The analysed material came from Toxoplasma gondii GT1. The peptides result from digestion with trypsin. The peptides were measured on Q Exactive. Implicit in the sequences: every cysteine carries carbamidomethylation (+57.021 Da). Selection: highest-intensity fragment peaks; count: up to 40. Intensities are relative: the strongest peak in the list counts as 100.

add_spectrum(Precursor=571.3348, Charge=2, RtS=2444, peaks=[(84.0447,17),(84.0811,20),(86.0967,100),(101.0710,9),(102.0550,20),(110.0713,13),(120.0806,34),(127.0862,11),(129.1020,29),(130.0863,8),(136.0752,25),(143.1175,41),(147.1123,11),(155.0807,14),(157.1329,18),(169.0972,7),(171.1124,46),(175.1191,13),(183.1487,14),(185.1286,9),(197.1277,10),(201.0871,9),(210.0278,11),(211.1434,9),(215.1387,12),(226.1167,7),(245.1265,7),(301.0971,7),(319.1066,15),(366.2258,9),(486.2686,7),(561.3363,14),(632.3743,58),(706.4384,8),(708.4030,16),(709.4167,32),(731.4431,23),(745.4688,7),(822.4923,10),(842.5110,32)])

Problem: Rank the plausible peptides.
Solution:
#1 VAEPLPFLQK (99%)

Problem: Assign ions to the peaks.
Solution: y1 (147.1123); y5 (632.3743); y7 (842.5110); b2 (171.1124); y1-H2O (129.1020); y1-NH3 (130.0863); a2 (143.1175); internal-PL-CO (183.1487); internal-AE (201.0871); internal-PL (211.1434); internal-PF (245.1265); internal-PFLQ (486.2686); imm. E-H2O (84.0447); imm. K-NH3 (84.0811); imm. L/I (86.0967); imm. Q (101.0710); imm. E (102.0550); imm. F (120.0806)

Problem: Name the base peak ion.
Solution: The signal at m/z 86.0967 corresponds to imm. L/I, namely the immonium ion of leucine or isoleucine.

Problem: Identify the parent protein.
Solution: N-acetylgalactosaminide beta-1,3-galactosyltransferase (TGGT1_239752, S7URT9), residues 67 to 76.